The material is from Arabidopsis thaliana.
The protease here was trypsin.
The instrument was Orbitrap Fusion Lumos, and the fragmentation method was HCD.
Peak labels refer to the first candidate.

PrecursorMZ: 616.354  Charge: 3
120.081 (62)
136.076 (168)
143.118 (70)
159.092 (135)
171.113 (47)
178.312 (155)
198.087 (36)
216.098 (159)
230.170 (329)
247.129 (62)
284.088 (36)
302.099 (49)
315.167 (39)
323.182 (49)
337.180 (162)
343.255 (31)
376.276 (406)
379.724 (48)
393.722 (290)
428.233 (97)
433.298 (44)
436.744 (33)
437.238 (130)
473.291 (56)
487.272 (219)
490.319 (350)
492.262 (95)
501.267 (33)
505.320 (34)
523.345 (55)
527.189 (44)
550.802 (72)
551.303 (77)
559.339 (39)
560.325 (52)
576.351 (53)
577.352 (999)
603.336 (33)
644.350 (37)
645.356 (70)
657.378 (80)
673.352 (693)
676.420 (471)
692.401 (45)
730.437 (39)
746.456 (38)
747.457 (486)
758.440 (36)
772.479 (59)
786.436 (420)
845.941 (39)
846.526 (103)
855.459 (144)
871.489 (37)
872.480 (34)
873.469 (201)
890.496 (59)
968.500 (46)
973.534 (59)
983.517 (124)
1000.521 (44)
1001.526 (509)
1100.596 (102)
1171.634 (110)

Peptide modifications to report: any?
Yes, it bears a TMT 6/10/11-plex tag on the N-terminus and a TMT 6/10/11-plex tag on K12.

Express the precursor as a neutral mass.
M = (m/z − 1.00728) × 3 = 1846.040 Da.

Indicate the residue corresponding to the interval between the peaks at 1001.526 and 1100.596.
A residue mass of 99.068, that of valine (V), matches the observed gap of 99.070.

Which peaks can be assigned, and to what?
376.276 (y1 +K(tmt)) | 490.319 (y2 +N) | 577.352 (y3 +S) | 676.420 (y4 +V) | 747.457 (y5 +A) | 846.526 (y6 +V) | 487.272 (b2 +(tmt)-EQ) | 673.352 (b3 +W) | 786.436 (b4 +L) | 873.469 (b5 +S) | 1001.526 (b6 +Q) | 1100.596 (b7 +V) | 1171.634 (b8 +A) | 473.291 (y2-NH3) | 559.339 (y3-H2O) | 560.325 (y3-NH3) | 730.437 (y5-NH3) | 855.459 (b5-H2O) | 983.517 (b6-H2O) | 645.356 (a3) | 758.440 (a4) | 973.534 (a6) | 143.118 (internal-VA-CO) | 171.113 (internal-VA) | 198.087 (internal-SQ-H2O) | 216.098 (internal-SQ) | 315.167 (internal-SQV) | 428.233 (internal-QWL) | 159.092 (W immonium) | 230.170 (whole tag)

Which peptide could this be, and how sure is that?
(tmt)-EQWLSQVAVSNK(tmt) 0.99

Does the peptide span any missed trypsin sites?
Zero.

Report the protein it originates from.
At5g62910 (MQB2.23, Q9FM05), residues 40 to 51; it is shared, with other genes numbering 1.

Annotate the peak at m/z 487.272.
m/z: 487.272 | Ion: b2 | Description: the first 2 residues (EQ), charge 1+

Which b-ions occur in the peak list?
b2, b3, b4, b5, b6, b7 and b8.